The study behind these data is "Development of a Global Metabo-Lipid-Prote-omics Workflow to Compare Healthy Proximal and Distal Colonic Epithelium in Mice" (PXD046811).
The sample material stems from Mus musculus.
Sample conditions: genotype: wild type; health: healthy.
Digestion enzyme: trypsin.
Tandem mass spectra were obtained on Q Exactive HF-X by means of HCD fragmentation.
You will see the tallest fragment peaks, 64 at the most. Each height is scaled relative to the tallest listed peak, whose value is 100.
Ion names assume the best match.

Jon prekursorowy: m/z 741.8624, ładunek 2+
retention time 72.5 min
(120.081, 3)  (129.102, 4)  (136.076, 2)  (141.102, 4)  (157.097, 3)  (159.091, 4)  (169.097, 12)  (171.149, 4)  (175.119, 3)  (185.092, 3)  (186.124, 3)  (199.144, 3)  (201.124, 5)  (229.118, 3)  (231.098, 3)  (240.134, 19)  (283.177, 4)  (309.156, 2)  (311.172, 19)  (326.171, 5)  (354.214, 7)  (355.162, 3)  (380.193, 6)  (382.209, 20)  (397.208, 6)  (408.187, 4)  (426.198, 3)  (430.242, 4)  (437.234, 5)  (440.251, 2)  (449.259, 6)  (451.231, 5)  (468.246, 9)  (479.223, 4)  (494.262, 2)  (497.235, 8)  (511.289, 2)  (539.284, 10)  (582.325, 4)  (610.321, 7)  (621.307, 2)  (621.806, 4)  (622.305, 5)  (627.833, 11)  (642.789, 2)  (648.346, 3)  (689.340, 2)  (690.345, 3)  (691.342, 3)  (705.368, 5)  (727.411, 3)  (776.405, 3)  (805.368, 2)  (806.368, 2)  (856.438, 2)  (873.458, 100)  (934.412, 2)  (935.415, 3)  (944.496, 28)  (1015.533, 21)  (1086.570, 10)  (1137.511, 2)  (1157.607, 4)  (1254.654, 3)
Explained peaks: no assignments
Plausible peptides: unknown
Measured neutral mass: 1481.710 Da